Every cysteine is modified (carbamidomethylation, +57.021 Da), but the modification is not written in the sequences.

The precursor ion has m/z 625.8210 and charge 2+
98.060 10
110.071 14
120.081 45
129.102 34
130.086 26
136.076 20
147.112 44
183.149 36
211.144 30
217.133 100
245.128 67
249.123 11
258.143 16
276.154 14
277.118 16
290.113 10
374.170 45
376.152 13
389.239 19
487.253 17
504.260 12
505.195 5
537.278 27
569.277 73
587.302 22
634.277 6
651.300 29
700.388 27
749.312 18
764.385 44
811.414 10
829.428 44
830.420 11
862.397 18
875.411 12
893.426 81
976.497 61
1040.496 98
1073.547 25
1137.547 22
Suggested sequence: IPFEIM[Oxidation]DLEK (confidence 99%)
Mods: oxidation on M6
Elemental formula: C57H91N11O18S
Monoisotopic mass: 1249.6264 Da
Precursor error: +0.8 ppm
Matched intensity: 94%
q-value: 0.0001
Observed mass: 1249.627 Da
Residues whose order the peaks leave open: none
Labelled peaks: Imm-F (120.081) | y1-H2O (129.102) | y1-NH3 (130.086) | y1 (147.112) | a2 (183.149) | b2 (211.144) | internal PF-CO (217.133) | internal PF (245.128) | internal FE-CO (249.123) | y2-H2O (258.143) | y2 (276.154) | internal FE (277.118) | internal PFE (374.170) | internal IM[Oxidation]D (376.152) | y3 (389.239) | b4 (487.253) | y4 (504.260) | internal EIM[Oxidation]D (505.195) | y9-CH4SO^2 (537.278) | y9^2 (569.277) | y5-CH4SO (587.302) | y5-NH3 (634.277) | y5 (651.300) | y6-CH4SO (700.388) | internal PFEIM[Oxidation]D (749.312) | y6 (764.385) | y7-CH4SO (829.428) | b7 (862.397) | y7-H2O (875.411) | y7 (893.426) | y8-CH4SO (976.497) | y8 (1040.496) | y9-CH4SO (1073.547) | y9 (1137.547)

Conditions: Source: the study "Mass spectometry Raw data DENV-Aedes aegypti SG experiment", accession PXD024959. Organisms in this study: Aedes aegypti and Dengue virus. Peptides were produced with trypsin as the protease.